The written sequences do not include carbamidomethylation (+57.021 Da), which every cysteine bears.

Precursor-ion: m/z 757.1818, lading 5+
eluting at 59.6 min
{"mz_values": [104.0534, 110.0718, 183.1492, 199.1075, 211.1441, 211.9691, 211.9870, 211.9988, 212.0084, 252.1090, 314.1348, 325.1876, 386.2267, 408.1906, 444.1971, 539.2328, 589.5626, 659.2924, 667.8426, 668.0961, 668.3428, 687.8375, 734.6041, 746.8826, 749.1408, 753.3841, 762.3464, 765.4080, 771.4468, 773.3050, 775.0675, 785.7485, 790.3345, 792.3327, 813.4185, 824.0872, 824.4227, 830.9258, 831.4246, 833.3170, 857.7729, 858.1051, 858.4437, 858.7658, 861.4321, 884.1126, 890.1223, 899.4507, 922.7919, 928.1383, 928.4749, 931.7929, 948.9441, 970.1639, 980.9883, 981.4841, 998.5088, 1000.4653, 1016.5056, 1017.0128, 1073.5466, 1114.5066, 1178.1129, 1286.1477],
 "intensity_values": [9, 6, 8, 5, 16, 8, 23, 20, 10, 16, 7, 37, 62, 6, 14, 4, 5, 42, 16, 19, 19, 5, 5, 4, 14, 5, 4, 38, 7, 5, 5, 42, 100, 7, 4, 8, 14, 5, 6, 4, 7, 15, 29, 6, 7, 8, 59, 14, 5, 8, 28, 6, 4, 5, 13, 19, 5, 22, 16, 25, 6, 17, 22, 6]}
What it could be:
1. NHPFYMPLNPTDPLLAYHMPGLYNVDPTIRER 99%
PTMs: none | Formula: C173H257N45O47S2 | Monoisotopic mass: 3780.8545 Da | Precursor mass error: +4.8 ppm | Backbone bonds with an ion: 15 of 31 | Source protein: Arginine-glutamic acid dipeptide repeats protein (RERE, Q9P2R6) | Residues: 1271-1302 | Observed mass: 3780.873 Da | Residues the ladder does not order: N1-H2, P3-Y5, P13-L15, P20-D26, P27-R32
Matched peaks:
ion	m/z
b_6+	790.3345
y_6++	386.2267
y_23+++	890.1223
b_5+	659.2924
y_20+++	785.7485
y_13++	765.4080
PLN internal	325.1876
y_22+++ M+2	858.4437
y_17++ M+1	1017.0128
b_8+	1000.4653
y_20++	1178.1129
y_16++ M+1	981.4841
b_9+	1114.5066
PL internal	211.1441
b_2+	252.1090
y_17++	1016.5056
y_22+++ M+1	858.1051
y_21+++ M+1	824.4227
y_15++	899.4507
b_7++	444.1971
y_16++	980.9883
imm. M	104.0534
y_21+++	824.0872
y_24+++	928.1383
PL-CO internal	183.1492
PTD internal	314.1348
y_22+++	857.7729
y_6+	771.4468
imm. H	110.0718
PFY internal	408.1906
y_14++ M+1	831.4246
y_22++	1286.1477
y_14++	830.9258
PT internal	199.1075
b_6-NH3+	773.3050
PFYM internal	539.2328

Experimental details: Taxon: Homo sapiens. Conditions of this sample: strain: U2OS; material: cells; method: Q Exactive HF; fraction: F6. Protein cleavage by trypsin. Tandem mass spectra were obtained by HCD.